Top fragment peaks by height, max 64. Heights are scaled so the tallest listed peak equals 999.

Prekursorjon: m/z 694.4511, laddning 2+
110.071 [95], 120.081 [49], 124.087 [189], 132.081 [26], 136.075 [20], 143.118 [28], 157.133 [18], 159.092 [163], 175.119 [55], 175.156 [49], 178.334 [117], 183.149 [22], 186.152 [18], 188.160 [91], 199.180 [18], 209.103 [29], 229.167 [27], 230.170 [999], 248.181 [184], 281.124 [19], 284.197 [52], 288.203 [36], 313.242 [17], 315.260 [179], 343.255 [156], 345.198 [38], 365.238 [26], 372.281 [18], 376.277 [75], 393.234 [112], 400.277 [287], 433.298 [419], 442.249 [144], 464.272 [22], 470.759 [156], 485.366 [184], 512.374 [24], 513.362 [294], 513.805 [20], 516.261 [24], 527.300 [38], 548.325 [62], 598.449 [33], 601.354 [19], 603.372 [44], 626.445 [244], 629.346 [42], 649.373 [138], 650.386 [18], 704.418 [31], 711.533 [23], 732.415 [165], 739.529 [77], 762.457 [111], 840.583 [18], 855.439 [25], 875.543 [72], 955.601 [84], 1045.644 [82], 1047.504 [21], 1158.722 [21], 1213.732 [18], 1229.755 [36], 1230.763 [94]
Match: (tmt)-IGILITDGK(tmt)
Confidence: confident, 99%
Precursor error: +1.8 ppm; Share of listed intensity explained: 60%; Bonds covered: 8 of 8; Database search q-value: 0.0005; Protein match: Collagen alpha-1(XIV) chain (COL14A1, Q05707); Position in protein: 262-270; Measured neutral mass: 1386.888 Da; Order not shown by the fragments: none
Peak annotations: y1 = 376.277, y2 = 433.298, y3 = 548.325, y4 = 649.373, y5 = 762.457, y6 = 875.543, y8 = 1045.644, b1 = 343.255, b2 = 400.277, b3 = 513.362, b4 = 626.445, b5 = 739.529, b6 = 840.583, b7 = 955.601, a1 = 315.260, a2 = 372.281, a3 = 485.366, a4 = 598.449, a5 = 711.533, internal-GIL = 284.197, tag ion = 230.170

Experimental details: organism=Homo sapiens. Digestion: trypsin. Fragmentation by HCD; spectra measured on TripleTOF 5600.